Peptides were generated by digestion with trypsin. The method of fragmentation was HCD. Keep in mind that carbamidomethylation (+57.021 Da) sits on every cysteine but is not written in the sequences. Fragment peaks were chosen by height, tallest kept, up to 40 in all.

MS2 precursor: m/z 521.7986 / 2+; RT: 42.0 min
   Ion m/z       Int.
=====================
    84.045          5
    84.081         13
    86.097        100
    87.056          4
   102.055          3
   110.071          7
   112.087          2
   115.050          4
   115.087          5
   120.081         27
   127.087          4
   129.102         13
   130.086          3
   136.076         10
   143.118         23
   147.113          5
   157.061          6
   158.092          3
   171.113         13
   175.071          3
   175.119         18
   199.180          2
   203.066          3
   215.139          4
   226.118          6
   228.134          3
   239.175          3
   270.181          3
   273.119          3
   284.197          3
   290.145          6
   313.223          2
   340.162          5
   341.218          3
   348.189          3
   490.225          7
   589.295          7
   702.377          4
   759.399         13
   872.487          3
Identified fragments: immonium L/I 86.10; a2 143.12; y1 175.12; y7 759.40; b2 171.11; y4 490.23; y5 589.30; y2 290.15; immonium E-H2O 84.05; y6 702.38; y8 872.49; b3 284.20; b4 341.22; y1-NH3 158.09; y2-NH3 273.12; int. GLV 270.18; immonium E 102.06; immonium R-NH3 112.09; a4 313.22
Proposed peptide: GIIGLVAEDR (confidence 99%)
Monoisotopic mass: 1041.5819 Da | Error: +0.8 ppm | Explained intensity: 63% | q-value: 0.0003 | Residues whose order the peaks leave open: G1-I2, A7-E8